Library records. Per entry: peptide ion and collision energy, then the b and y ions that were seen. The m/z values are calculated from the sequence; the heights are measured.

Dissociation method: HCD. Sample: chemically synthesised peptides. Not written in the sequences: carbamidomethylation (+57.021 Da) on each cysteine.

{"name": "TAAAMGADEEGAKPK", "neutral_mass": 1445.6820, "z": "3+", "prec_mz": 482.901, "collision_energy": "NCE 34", "peak_list": [
  {"mz": 147.113, "intensity": 36, "annotation": "y(1)"},
  {"mz": 173.092, "intensity": 100, "annotation": "b(2)"},
  {"mz": 244.129, "intensity": 45, "annotation": "b(3)"},
  {"mz": 244.166, "intensity": 75, "annotation": "y(2)"},
  {"mz": 437.219, "intensity": 23, "annotation": "y(8)++"},
  {"mz": 500.319, "intensity": 48, "annotation": "y(5)"},
  {"mz": 501.249, "intensity": 71, "annotation": "y(10)++"},
  {"mz": 566.769, "intensity": 62, "annotation": "y(11)++"},
  {"mz": 602.287, "intensity": 28, "annotation": "y(12)++"},
  {"mz": 629.362, "intensity": 25, "annotation": "y(6)"},
  {"mz": 637.806, "intensity": 31, "annotation": "y(13)++"},
  {"mz": 673.324, "intensity": 16, "annotation": "y(14)++"},
  {"mz": 758.404, "intensity": 22, "annotation": "y(7)"},
  {"mz": 873.431, "intensity": 39, "annotation": "y(8)"},
  {"mz": 944.468, "intensity": 19, "annotation": "y(9)"},
  {"mz": 1001.490, "intensity": 75, "annotation": "y(10)"}
]}

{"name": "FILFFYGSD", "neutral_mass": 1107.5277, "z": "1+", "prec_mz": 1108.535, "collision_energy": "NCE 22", "peak_list": [
  {"mz": 261.160, "intensity": 17, "annotation": "b(2)"},
  {"mz": 374.244, "intensity": 41, "annotation": "b(3)"},
  {"mz": 441.162, "intensity": 30, "annotation": "y(4)"},
  {"mz": 521.312, "intensity": 65, "annotation": "b(4)"},
  {"mz": 588.230, "intensity": 76, "annotation": "y(5)"},
  {"mz": 668.381, "intensity": 84, "annotation": "b(5)"},
  {"mz": 735.298, "intensity": 52, "annotation": "y(6)"},
  {"mz": 831.444, "intensity": 100, "annotation": "b(6)"},
  {"mz": 848.383, "intensity": 39, "annotation": "y(7)"},
  {"mz": 888.465, "intensity": 41, "annotation": "b(7)"},
  {"mz": 975.497, "intensity": 37, "annotation": "b(8)"}
]}

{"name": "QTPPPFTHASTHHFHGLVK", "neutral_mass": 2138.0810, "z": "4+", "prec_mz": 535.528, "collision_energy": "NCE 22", "peak_list": [
  {"mz": 147.113, "intensity": 4, "annotation": "y(1)"},
  {"mz": 230.114, "intensity": 13, "annotation": "b(2)"},
  {"mz": 246.181, "intensity": 1, "annotation": "y(2)"},
  {"mz": 419.240, "intensity": 5, "annotation": "y(7)++"},
  {"mz": 457.574, "intensity": 3, "annotation": "y(12)+++"},
  {"mz": 491.257, "intensity": 1, "annotation": "y(13)+++"},
  {"mz": 540.279, "intensity": 1, "annotation": "y(14)+++"},
  {"mz": 572.630, "intensity": 18, "annotation": "y(15)+++"},
  {"mz": 604.981, "intensity": 40, "annotation": "y(16)+++"},
  {"mz": 617.328, "intensity": 1, "annotation": "y(11)++"},
  {"mz": 637.332, "intensity": 100, "annotation": "y(17)+++"},
  {"mz": 671.015, "intensity": 1, "annotation": "y(18)+++"},
  {"mz": 685.857, "intensity": 3, "annotation": "y(12)++"},
  {"mz": 858.442, "intensity": 3, "annotation": "y(15)++"},
  {"mz": 906.968, "intensity": 1, "annotation": "y(16)++"}
]}

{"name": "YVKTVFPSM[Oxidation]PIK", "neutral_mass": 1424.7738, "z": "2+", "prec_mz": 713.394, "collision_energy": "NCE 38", "peak_list": [
  {"mz": 147.113, "intensity": 33, "annotation": "y(1)"},
  {"mz": 260.197, "intensity": 12, "annotation": "y(2)"},
  {"mz": 263.139, "intensity": 14, "annotation": "b(2)"},
  {"mz": 357.250, "intensity": 100, "annotation": "y(3)"},
  {"mz": 391.234, "intensity": 5, "annotation": "b(3)"},
  {"mz": 492.282, "intensity": 23, "annotation": "b(4)"},
  {"mz": 504.285, "intensity": 10, "annotation": "y(4)"},
  {"mz": 582.328, "intensity": 4, "annotation": "y(10)++"},
  {"mz": 591.317, "intensity": 9, "annotation": "y(5)"},
  {"mz": 688.370, "intensity": 57, "annotation": "y(6)"},
  {"mz": 738.419, "intensity": 6, "annotation": "b(6)"},
  {"mz": 835.438, "intensity": 26, "annotation": "y(7)"},
  {"mz": 934.507, "intensity": 13, "annotation": "y(8)"},
  {"mz": 1035.554, "intensity": 15, "annotation": "y(9)"},
  {"mz": 1163.649, "intensity": 2, "annotation": "y(10)"}
]}

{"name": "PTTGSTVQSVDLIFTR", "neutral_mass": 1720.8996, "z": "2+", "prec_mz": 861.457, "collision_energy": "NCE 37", "peak_list": [
  {"mz": 175.119, "intensity": 39, "annotation": "y(1)"},
  {"mz": 199.108, "intensity": 39, "annotation": "b(2)"},
  {"mz": 276.167, "intensity": 15, "annotation": "y(2)"},
  {"mz": 300.155, "intensity": 12, "annotation": "b(3)"},
  {"mz": 357.177, "intensity": 15, "annotation": "b(4)"},
  {"mz": 423.235, "intensity": 34, "annotation": "y(3)"},
  {"mz": 444.209, "intensity": 9, "annotation": "b(5)"},
  {"mz": 536.319, "intensity": 18, "annotation": "y(4)"},
  {"mz": 649.403, "intensity": 100, "annotation": "y(5)"},
  {"mz": 764.430, "intensity": 29, "annotation": "y(6)"},
  {"mz": 863.499, "intensity": 24, "annotation": "y(7)"},
  {"mz": 950.531, "intensity": 61, "annotation": "y(8)"},
  {"mz": 1078.589, "intensity": 63, "annotation": "y(9)"},
  {"mz": 1177.658, "intensity": 35, "annotation": "y(10)"},
  {"mz": 1278.705, "intensity": 24, "annotation": "y(11)"},
  {"mz": 1365.737, "intensity": 15, "annotation": "y(12)"},
  {"mz": 1422.759, "intensity": 23, "annotation": "y(13)"},
  {"mz": 1523.806, "intensity": 21, "annotation": "y(14)"},
  {"mz": 1624.854, "intensity": 9, "annotation": "y(15)"}
]}

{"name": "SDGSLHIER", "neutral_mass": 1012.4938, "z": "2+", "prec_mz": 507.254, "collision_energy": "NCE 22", "peak_list": [
  {"mz": 175.119, "intensity": 8, "annotation": "y(1)"},
  {"mz": 203.066, "intensity": 9, "annotation": "b(2)"},
  {"mz": 260.088, "intensity": 4, "annotation": "b(3)"},
  {"mz": 277.656, "intensity": 4, "annotation": "y(4)++"},
  {"mz": 304.162, "intensity": 11, "annotation": "y(2)"},
  {"mz": 334.198, "intensity": 4, "annotation": "y(5)++"},
  {"mz": 347.120, "intensity": 7, "annotation": "b(4)"},
  {"mz": 377.714, "intensity": 6, "annotation": "y(6)++"},
  {"mz": 406.225, "intensity": 100, "annotation": "y(7)++"},
  {"mz": 417.246, "intensity": 16, "annotation": "y(3)"},
  {"mz": 460.204, "intensity": 5, "annotation": "b(5)"},
  {"mz": 463.738, "intensity": 14, "annotation": "y(8)++"},
  {"mz": 554.305, "intensity": 32, "annotation": "y(4)"},
  {"mz": 597.263, "intensity": 9, "annotation": "b(6)"},
  {"mz": 667.389, "intensity": 10, "annotation": "y(5)"},
  {"mz": 710.347, "intensity": 5, "annotation": "b(7)"},
  {"mz": 754.421, "intensity": 3, "annotation": "y(6)"},
  {"mz": 811.442, "intensity": 10, "annotation": "y(7)"},
  {"mz": 839.389, "intensity": 5, "annotation": "b(8)"},
  {"mz": 926.469, "intensity": 1, "annotation": "y(8)"}
]}

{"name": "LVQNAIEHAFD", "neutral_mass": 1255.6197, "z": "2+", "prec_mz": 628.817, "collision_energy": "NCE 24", "peak_list": [
  {"mz": 134.045, "intensity": 23, "annotation": "y(1)"},
  {"mz": 213.160, "intensity": 85, "annotation": "b(2)"},
  {"mz": 281.113, "intensity": 24, "annotation": "y(2)"},
  {"mz": 341.218, "intensity": 42, "annotation": "b(3)"},
  {"mz": 366.172, "intensity": 4, "annotation": "y(6)++"},
  {"mz": 453.246, "intensity": 11, "annotation": "b(8)++"},
  {"mz": 455.261, "intensity": 8, "annotation": "b(4)"},
  {"mz": 488.764, "intensity": 47, "annotation": "b(9)++"},
  {"mz": 489.209, "intensity": 13, "annotation": "y(4)"},
  {"mz": 522.741, "intensity": 100, "annotation": "y(9)++"},
  {"mz": 526.298, "intensity": 24, "annotation": "b(5)"},
  {"mz": 562.298, "intensity": 27, "annotation": "b(10)++"},
  {"mz": 572.275, "intensity": 19, "annotation": "y(10)++"},
  {"mz": 618.252, "intensity": 32, "annotation": "y(5)"},
  {"mz": 639.382, "intensity": 6, "annotation": "b(6)"},
  {"mz": 731.336, "intensity": 45, "annotation": "y(6)"},
  {"mz": 802.373, "intensity": 27, "annotation": "y(7)"},
  {"mz": 905.484, "intensity": 6, "annotation": "b(8)"},
  {"mz": 916.416, "intensity": 60, "annotation": "y(8)"},
  {"mz": 976.521, "intensity": 27, "annotation": "b(9)"},
  {"mz": 1044.474, "intensity": 72, "annotation": "y(9)"},
  {"mz": 1123.589, "intensity": 5, "annotation": "b(10)"},
  {"mz": 1143.543, "intensity": 8, "annotation": "y(10)"}
]}

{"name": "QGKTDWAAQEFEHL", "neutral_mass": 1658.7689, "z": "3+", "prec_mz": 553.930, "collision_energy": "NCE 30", "peak_list": [
  {"mz": 132.102, "intensity": 13, "annotation": "y(1)"},
  {"mz": 186.087, "intensity": 5, "annotation": "b(2)"},
  {"mz": 269.161, "intensity": 100, "annotation": "y(2)"},
  {"mz": 273.140, "intensity": 6, "annotation": "y(4)++"},
  {"mz": 314.182, "intensity": 4, "annotation": "b(3)"},
  {"mz": 358.672, "intensity": 7, "annotation": "b(6)++"},
  {"mz": 394.190, "intensity": 26, "annotation": "b(7)++"},
  {"mz": 398.203, "intensity": 42, "annotation": "y(3)"},
  {"mz": 401.690, "intensity": 13, "annotation": "y(6)++"},
  {"mz": 429.709, "intensity": 13, "annotation": "b(8)++"},
  {"mz": 437.209, "intensity": 10, "annotation": "y(7)++"},
  {"mz": 493.738, "intensity": 4, "annotation": "b(9)++"},
  {"mz": 530.257, "intensity": 11, "annotation": "b(5)"},
  {"mz": 545.272, "intensity": 60, "annotation": "y(4)"},
  {"mz": 623.280, "intensity": 7, "annotation": "y(10)++"},
  {"mz": 674.314, "intensity": 81, "annotation": "y(5)"},
  {"mz": 716.336, "intensity": 15, "annotation": "b(6)"},
  {"mz": 766.362, "intensity": 7, "annotation": "y(13)++"},
  {"mz": 787.373, "intensity": 25, "annotation": "b(7)"},
  {"mz": 802.373, "intensity": 44, "annotation": "y(6)"},
  {"mz": 858.410, "intensity": 12, "annotation": "b(8)"},
  {"mz": 873.410, "intensity": 67, "annotation": "y(7)"},
  {"mz": 944.447, "intensity": 13, "annotation": "y(8)"}
]}

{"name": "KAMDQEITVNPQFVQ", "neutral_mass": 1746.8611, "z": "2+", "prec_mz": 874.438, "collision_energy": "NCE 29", "peak_list": [
  {"mz": 147.076, "intensity": 100, "annotation": "y(1)"},
  {"mz": 200.139, "intensity": 3, "annotation": "b(2)"},
  {"mz": 246.145, "intensity": 68, "annotation": "y(2)"},
  {"mz": 331.180, "intensity": 4, "annotation": "b(3)"},
  {"mz": 393.213, "intensity": 18, "annotation": "y(3)"},
  {"mz": 446.207, "intensity": 11, "annotation": "b(4)"},
  {"mz": 459.223, "intensity": 9, "annotation": "b(8)++"},
  {"mz": 508.758, "intensity": 3, "annotation": "b(9)++"},
  {"mz": 521.272, "intensity": 5, "annotation": "y(4)"},
  {"mz": 565.779, "intensity": 14, "annotation": "b(10)++"},
  {"mz": 574.265, "intensity": 7, "annotation": "b(5)"},
  {"mz": 614.306, "intensity": 25, "annotation": "b(11)++"},
  {"mz": 618.325, "intensity": 68, "annotation": "y(5)"},
  {"mz": 678.335, "intensity": 10, "annotation": "b(12)++"},
  {"mz": 703.308, "intensity": 18, "annotation": "b(6)"},
  {"mz": 732.367, "intensity": 15, "annotation": "y(6)"},
  {"mz": 751.869, "intensity": 42, "annotation": "b(13)++"},
  {"mz": 801.403, "intensity": 3, "annotation": "b(14)++"},
  {"mz": 816.392, "intensity": 51, "annotation": "b(7)"},
  {"mz": 917.440, "intensity": 25, "annotation": "b(8)"},
  {"mz": 932.484, "intensity": 2, "annotation": "y(8)"},
  {"mz": 1016.508, "intensity": 58, "annotation": "b(9)"},
  {"mz": 1130.551, "intensity": 100, "annotation": "b(10)"},
  {"mz": 1227.604, "intensity": 3, "annotation": "b(11)"},
  {"mz": 1355.662, "intensity": 12, "annotation": "b(12)"},
  {"mz": 1502.731, "intensity": 3, "annotation": "b(13)"}
]}

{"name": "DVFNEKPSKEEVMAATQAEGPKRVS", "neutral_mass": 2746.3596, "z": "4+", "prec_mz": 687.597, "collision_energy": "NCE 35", "peak_list": [
  {"mz": 106.050, "intensity": 25, "annotation": "y(1)"},
  {"mz": 215.103, "intensity": 86, "annotation": "b(2)"},
  {"mz": 258.149, "intensity": 12, "annotation": "y(7)+++"},
  {"mz": 293.687, "intensity": 9, "annotation": "y(5)++"},
  {"mz": 322.198, "intensity": 48, "annotation": "y(6)++"},
  {"mz": 361.219, "intensity": 16, "annotation": "y(3)"},
  {"mz": 362.171, "intensity": 16, "annotation": "b(3)"},
  {"mz": 386.719, "intensity": 10, "annotation": "y(7)++"},
  {"mz": 422.238, "intensity": 19, "annotation": "y(8)++"},
  {"mz": 476.214, "intensity": 7, "annotation": "b(4)"},
  {"mz": 486.267, "intensity": 23, "annotation": "y(9)++"},
  {"mz": 489.314, "intensity": 6, "annotation": "y(4)"},
  {"mz": 536.791, "intensity": 43, "annotation": "y(10)++"},
  {"mz": 572.309, "intensity": 57, "annotation": "y(11)++"},
  {"mz": 586.367, "intensity": 31, "annotation": "y(5)"},
  {"mz": 587.791, "intensity": 4, "annotation": "b(10)++"},
  {"mz": 605.257, "intensity": 9, "annotation": "b(5)"},
  {"mz": 607.828, "intensity": 87, "annotation": "y(12)++"},
  {"mz": 610.984, "intensity": 7, "annotation": "y(17)+++"},
  {"mz": 639.995, "intensity": 5, "annotation": "y(18)+++"},
  {"mz": 643.389, "intensity": 100, "annotation": "y(6)"},
  {"mz": 672.346, "intensity": 28, "annotation": "y(19)+++"},
  {"mz": 673.348, "intensity": 99, "annotation": "y(13)++"},
  {"mz": 702.333, "intensity": 6, "annotation": "b(19)+++"},
  {"mz": 715.044, "intensity": 14, "annotation": "y(20)+++"},
  {"mz": 722.882, "intensity": 30, "annotation": "y(14)++"},
  {"mz": 772.431, "intensity": 64, "annotation": "y(7)"},
  {"mz": 787.404, "intensity": 18, "annotation": "y(15)++"},
  {"mz": 796.073, "intensity": 15, "annotation": "y(22)+++"},
  {"mz": 843.468, "intensity": 69, "annotation": "y(8)"},
  {"mz": 845.095, "intensity": 25, "annotation": "y(23)+++"},
  {"mz": 851.925, "intensity": 13, "annotation": "y(16)++"},
  {"mz": 971.527, "intensity": 26, "annotation": "y(9)"},
  {"mz": 1008.015, "intensity": 25, "annotation": "y(19)++"},
  {"mz": 1072.575, "intensity": 28, "annotation": "y(10)"},
  {"mz": 1143.612, "intensity": 13, "annotation": "y(11)"},
  {"mz": 1214.649, "intensity": 15, "annotation": "y(12)"},
  {"mz": 1345.689, "intensity": 5, "annotation": "y(13)"}
]}

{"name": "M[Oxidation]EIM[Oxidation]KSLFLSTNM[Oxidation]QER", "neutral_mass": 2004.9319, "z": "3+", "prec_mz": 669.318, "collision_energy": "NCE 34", "peak_list": [
  {"mz": 175.119, "intensity": 37, "annotation": "y(1)"},
  {"mz": 277.085, "intensity": 23, "annotation": "b(2)"},
  {"mz": 304.162, "intensity": 9, "annotation": "y(2)"},
  {"mz": 347.153, "intensity": 4, "annotation": "y(5)++"},
  {"mz": 376.669, "intensity": 6, "annotation": "b(6)++"},
  {"mz": 390.169, "intensity": 33, "annotation": "b(3)"},
  {"mz": 397.677, "intensity": 7, "annotation": "y(6)++"},
  {"mz": 432.220, "intensity": 17, "annotation": "y(3)"},
  {"mz": 433.212, "intensity": 5, "annotation": "b(7)++"},
  {"mz": 441.193, "intensity": 10, "annotation": "y(7)++"},
  {"mz": 537.205, "intensity": 19, "annotation": "b(4)"},
  {"mz": 579.255, "intensity": 15, "annotation": "y(4)"},
  {"mz": 665.300, "intensity": 10, "annotation": "b(5)"},
  {"mz": 693.298, "intensity": 41, "annotation": "y(5)"},
  {"mz": 752.332, "intensity": 20, "annotation": "b(6)"},
  {"mz": 794.346, "intensity": 46, "annotation": "y(6)"},
  {"mz": 865.416, "intensity": 36, "annotation": "b(7)"},
  {"mz": 865.434, "intensity": 36, "annotation": "y(14)++"},
  {"mz": 881.378, "intensity": 100, "annotation": "y(7)"},
  {"mz": 994.462, "intensity": 33, "annotation": "y(8)"},
  {"mz": 1012.484, "intensity": 16, "annotation": "b(8)"},
  {"mz": 1141.531, "intensity": 15, "annotation": "y(9)"}
]}